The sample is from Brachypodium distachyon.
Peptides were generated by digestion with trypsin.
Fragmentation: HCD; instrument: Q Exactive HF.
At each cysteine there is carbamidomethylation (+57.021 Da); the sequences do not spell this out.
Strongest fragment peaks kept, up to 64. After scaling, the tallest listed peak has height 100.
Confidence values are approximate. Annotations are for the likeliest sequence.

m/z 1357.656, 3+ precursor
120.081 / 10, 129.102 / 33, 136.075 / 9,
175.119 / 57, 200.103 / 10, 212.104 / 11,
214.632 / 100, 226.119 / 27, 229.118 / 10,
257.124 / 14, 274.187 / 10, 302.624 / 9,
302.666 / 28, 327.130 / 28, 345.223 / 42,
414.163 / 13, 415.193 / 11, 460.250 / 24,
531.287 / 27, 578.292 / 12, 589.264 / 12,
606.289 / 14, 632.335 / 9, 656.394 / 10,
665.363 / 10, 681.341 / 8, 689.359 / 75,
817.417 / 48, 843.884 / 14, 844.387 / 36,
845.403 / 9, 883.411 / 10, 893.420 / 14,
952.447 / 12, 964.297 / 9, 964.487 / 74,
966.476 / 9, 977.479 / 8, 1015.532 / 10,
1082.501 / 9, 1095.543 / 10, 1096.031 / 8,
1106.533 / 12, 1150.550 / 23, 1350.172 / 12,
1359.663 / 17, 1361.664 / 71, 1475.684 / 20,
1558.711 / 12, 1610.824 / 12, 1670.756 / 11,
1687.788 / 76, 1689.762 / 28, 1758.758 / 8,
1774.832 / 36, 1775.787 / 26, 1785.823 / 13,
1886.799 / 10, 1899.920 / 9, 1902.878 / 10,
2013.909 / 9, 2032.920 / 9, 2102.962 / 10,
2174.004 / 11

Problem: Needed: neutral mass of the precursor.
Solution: 4069.946 Da; that is (m/z − 1.00728) times 3.

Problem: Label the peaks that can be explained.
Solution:
175.12 y1
274.19 y2
345.22 y3
460.25 y4
531.29 y5
632.34 y6
689.36 y7
817.42 y8
964.49 y9
1150.55 y10
1361.66 y12
681.34 y12++
1475.68 y13
1687.79 y15
844.39 y15++
1774.83 y16
1902.88 y17
606.29 b6
883.41 b9
843.88 b16++
1785.82 b17
893.42 b17++
1670.76 y15-NH3
2013.91 y18-NH3
589.26 b6-NH3
578.29 a6
200.10 int AQ
212.10 int NP
229.12 int VE
257.12 int QQ
327.13 int PDN
414.16 int SPDN
415.19 int AQQS
120.08 Imm-F
136.08 Imm-Y

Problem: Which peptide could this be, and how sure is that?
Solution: AYGSNIGGYKNEGFVEVLAAQQSPDNPNWFQGTADAVR
Posterior probability: 99%
Also possible: none

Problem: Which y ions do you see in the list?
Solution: y1, y2, y3, y4, y5, y6, y7, y8, y9, y10, y12, y13, y15, y16 and y17.

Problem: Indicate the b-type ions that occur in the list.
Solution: b6, b9, b16 and b17.

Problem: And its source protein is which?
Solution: Glucose-1-phosphate adenylyltransferase (LOC100832788, I1I399), residues 154 to 191.

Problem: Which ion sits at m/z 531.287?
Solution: Assignment for m/z 531.287: y5, i.e. the last 5 residues (ADAVR), charge 1+.